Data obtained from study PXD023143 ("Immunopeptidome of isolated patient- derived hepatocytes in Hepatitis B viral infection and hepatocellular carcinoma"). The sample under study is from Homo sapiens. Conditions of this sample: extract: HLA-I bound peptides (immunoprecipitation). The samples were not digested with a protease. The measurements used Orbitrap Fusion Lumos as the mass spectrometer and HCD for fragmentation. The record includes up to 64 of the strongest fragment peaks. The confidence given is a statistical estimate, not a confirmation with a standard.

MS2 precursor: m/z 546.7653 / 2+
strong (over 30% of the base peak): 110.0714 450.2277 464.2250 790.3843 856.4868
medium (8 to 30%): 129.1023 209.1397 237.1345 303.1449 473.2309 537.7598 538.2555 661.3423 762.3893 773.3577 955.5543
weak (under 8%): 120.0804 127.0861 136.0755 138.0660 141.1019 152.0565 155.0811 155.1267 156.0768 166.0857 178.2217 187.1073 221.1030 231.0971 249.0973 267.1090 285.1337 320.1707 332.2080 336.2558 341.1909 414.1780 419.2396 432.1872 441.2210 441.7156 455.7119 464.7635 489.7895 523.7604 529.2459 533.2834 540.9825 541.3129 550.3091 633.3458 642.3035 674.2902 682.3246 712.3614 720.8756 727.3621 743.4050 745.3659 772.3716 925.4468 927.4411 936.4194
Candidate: RYVGGQEHF, 0.99
Mods: none
Elemental formula: C49H69N15O14
Cleavages seen: 7 of 8
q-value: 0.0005
Protein's organism: Homo sapiens
Observed mass: 1091.516 Da
Marked peaks: 110.0714 = imm(H); 120.0804 = imm(F); 136.0755 = imm(Y); 166.0857 = y1; 249.0973 = EH-H2O internal; 267.1090 = EH internal; 285.1337 = y2-H2O; 303.1449 = y2; 320.1707 = b2; 414.1780 = y3-H2O; 419.2396 = b3; 432.1872 = y3; 455.7119 = b8-NH3++; 464.2250 = b8++; 533.2834 = b5; 537.7598 = prec-H2O++; 538.2555 = prec-NH3++; 633.3458 = a6; 661.3423 = b6; 674.2902 = y6; 762.3893 = a7; 772.3716 = b7-H2O; 773.3577 = y7; 790.3843 = b7; 927.4411 = b8; 936.4194 = y8